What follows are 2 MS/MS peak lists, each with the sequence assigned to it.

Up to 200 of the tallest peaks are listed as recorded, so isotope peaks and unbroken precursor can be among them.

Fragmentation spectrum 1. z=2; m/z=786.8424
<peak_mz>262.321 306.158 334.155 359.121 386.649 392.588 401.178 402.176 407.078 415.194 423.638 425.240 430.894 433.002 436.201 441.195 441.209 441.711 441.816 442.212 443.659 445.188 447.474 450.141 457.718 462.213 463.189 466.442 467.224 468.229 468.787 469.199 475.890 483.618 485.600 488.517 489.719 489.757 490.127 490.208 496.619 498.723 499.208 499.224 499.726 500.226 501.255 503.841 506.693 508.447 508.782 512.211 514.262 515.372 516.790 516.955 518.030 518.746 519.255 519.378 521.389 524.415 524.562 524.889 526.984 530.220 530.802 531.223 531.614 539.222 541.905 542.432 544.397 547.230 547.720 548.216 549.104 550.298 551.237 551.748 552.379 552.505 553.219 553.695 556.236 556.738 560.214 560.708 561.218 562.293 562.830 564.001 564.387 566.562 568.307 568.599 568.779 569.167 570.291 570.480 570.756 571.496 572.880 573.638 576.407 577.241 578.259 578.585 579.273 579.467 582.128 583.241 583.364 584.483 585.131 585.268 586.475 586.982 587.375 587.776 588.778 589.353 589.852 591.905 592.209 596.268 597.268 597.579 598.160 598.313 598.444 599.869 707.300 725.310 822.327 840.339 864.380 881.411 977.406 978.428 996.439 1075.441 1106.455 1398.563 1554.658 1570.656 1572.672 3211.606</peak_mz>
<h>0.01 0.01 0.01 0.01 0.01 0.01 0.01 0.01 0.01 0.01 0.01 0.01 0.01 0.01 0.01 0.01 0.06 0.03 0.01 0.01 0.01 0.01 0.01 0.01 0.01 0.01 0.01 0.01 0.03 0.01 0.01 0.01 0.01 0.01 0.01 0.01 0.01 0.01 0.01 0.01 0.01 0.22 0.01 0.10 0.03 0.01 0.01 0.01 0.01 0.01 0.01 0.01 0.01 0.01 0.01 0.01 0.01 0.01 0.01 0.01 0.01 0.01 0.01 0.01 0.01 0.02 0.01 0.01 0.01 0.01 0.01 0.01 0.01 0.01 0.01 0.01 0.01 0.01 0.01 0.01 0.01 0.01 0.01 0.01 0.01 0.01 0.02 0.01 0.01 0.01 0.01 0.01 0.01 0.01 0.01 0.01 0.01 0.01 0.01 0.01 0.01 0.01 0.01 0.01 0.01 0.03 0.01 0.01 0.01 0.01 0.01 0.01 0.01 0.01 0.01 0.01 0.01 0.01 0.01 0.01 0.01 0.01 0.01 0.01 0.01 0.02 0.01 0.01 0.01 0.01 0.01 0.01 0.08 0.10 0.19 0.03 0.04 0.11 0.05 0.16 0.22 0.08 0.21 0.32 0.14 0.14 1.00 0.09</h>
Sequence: WFQN[Deamidated]DREEYER
Confidence: 99%
Mods: deamidation on N4; Formula: C69H93N19O24; Calculated mass: 1571.6641 Da
Annotation:
a2: 306.158
b2: 334.155
int(QN[Deamidated]D): 359.121
int(DRE): 401.178
int(REE): 415.194
y6++: 441.209
y6++ isotope: 441.711
y6++ 2nd isotope: 442.212
b3-NH3: 445.188
b3: 462.213
y3: 467.224
y3 isotope: 468.229
y7-H2O++: 489.719
y7-NH3++: 490.208
y7++: 498.723
y7++ isotope: 499.224
y7++ 2nd isotope: 499.726
y7++ 3rd isotope: 500.226
int(DREE): 530.220
int(DREE) isotope: 531.223
y8-H2O++: 547.230
y8-NH3++: 547.720
y8++: 556.236
y8++ isotope: 556.738
b4-NH3: 560.214
b4-NH3 isotope: 561.218
b4: 577.241
y4-H2O: 578.259
y4: 596.268
y4 isotope: 597.268
y5-H2O: 707.300
y5: 725.310
y6-NH3: 864.380
y6: 881.411
b7: 977.406
y7-H2O: 978.428
y7: 996.439
b8: 1106.455
b10: 1398.563
prec: 1572.672

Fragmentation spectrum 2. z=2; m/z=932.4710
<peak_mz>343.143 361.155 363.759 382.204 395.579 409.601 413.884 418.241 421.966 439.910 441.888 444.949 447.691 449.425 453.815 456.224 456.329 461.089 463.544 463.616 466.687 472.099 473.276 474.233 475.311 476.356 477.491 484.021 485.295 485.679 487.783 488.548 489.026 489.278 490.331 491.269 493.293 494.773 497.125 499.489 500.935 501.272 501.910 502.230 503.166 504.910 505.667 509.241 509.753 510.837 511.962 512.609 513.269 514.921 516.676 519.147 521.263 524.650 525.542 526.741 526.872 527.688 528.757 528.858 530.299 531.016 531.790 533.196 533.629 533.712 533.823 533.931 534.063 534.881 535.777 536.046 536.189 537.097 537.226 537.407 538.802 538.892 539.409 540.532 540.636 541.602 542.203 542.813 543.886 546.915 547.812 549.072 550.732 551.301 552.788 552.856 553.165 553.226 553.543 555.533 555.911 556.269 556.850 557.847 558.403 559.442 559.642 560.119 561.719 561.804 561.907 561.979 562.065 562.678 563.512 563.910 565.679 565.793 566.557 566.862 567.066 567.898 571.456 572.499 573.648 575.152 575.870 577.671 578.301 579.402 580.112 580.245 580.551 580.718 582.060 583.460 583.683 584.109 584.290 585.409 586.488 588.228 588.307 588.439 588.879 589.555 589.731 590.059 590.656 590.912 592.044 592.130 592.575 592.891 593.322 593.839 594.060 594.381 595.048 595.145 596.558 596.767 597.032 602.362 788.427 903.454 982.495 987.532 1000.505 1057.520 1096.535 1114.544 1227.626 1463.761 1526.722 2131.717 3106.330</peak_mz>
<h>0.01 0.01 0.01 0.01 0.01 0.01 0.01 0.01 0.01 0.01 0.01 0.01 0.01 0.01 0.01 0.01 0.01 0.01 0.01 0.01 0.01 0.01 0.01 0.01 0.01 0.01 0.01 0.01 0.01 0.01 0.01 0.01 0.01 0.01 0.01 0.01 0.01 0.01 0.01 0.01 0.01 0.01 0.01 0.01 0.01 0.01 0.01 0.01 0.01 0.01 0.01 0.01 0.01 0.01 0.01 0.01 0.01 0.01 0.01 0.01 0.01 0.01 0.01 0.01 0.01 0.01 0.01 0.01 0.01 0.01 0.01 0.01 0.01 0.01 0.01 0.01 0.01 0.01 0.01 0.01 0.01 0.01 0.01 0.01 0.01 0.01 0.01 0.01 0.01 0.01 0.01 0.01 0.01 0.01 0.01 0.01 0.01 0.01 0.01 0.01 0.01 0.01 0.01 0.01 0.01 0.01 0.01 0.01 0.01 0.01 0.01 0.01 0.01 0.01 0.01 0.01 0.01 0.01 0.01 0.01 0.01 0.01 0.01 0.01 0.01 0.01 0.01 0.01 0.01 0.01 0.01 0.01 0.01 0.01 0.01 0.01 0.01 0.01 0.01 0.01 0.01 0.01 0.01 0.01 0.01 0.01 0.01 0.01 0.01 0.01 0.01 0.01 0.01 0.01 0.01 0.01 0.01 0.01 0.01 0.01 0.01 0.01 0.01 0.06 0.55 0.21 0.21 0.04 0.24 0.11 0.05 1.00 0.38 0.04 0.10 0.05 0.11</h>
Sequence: YIMTQLGGPN[Deamidated]GELAAATR
Confidence: 90%
Mods: deamidation on N10; Formula: C80H130N22O27S; Calculated mass: 1862.9196 Da
Annotation:
int(MTQ-H2O): 343.143
int(MTQ): 361.155
y4: 418.241
y5: 489.278
b4: 509.241
y6: 602.362
y8: 788.427
y9: 903.454
y10-H2O: 982.495
y10: 1000.505
y11: 1057.520
y12-H2O: 1096.535
y12: 1114.544
y13: 1227.626

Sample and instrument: Sample origin: Clostridioides difficile 630. The study compares the proteomes of Peptoclostridium difficile vegetative cells and spores. 15N-labelled vegetative cells are mixed with unlabelled spores for relative quantification of proteins shared or specific to each cell form. Protease: trypsin.